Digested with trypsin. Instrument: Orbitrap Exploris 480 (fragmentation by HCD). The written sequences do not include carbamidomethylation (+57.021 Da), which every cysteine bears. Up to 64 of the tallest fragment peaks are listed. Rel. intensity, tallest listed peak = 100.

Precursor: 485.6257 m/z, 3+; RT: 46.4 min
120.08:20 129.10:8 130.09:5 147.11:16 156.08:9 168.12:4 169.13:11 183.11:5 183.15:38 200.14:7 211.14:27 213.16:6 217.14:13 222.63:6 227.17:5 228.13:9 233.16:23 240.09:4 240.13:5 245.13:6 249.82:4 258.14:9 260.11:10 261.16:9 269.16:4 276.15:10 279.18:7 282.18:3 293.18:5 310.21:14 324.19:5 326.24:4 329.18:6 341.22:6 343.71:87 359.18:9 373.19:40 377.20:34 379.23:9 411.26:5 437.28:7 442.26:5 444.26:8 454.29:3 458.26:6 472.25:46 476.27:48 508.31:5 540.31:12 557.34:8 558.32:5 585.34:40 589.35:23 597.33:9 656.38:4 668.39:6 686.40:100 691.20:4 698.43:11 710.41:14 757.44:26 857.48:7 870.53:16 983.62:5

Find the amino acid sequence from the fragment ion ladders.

The precursor m/z of 485.6257 at charge 3+ translates to a neutral mass of 1453.855 Da.

Take water plus a proton (19.018) as the start and read the y series from the C-terminus:
y1 147.11: +128.09 = K
y2 276.15: +129.04 = E
y3 377.20: +101.05 = T
y4 476.27: +99.07 = V
y5 589.35: +113.08 = L/I
y6 686.40: +97.05 = P
y7 757.44: +71.04 = A
y8 870.53: +113.09 = L/I
y9 983.62: +113.09 = L/I
From the final y ion to the full peptide (MH+): 471.24 = residues left unassigned

b series, N-terminal residue first, counted from a proton (1.007):
b2 245.13: +244.12 = a mass that would fit F + P, or L/I + M
b3 373.19: +128.06 = Q
b4 472.25: +99.06 = V
b5 585.34: +113.09 = L/I
b6 698.43: +113.09 = L/I

Partial sequence: <244.12>QVLLAPLVTEK. L stands for leucine or isoleucine, which have the same mass.

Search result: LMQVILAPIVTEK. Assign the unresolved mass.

244.12: LM, 244.125 by calculation
Calculated mass 1453.858 Da; observed 1453.855 Da.

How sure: very high
Interpreted peaks:
- y1-H2O, 129.10
- y1-NH3, 130.09
- y1, 147.11
- PI-CO internal, 183.15
- QV-CO internal, 200.14
- PI internal, 211.14
- VI internal, 213.16
- a2, 217.14
- IL internal, 227.17
- QV internal, 228.13
- b2, 245.13
- y2-H2O, 258.14
- MQ internal, 260.11
- y2, 276.15
- LAP internal, 282.18
- PIV internal, 310.21
- QVI internal, 341.22
- y6²⁺, 343.71
- b3, 373.19
- y3, 377.20
- y7²⁺, 379.23
- PIVT internal, 411.26
- a4, 444.26
- y4-H2O, 458.26
- b4, 472.25
- y4, 476.27
- a5, 557.34
- b5, 585.34
- y5, 589.35
- y6-H2O, 668.39
- y6, 686.40
- b6, 698.43
- y7, 757.44
- y8, 870.53
- y9, 983.62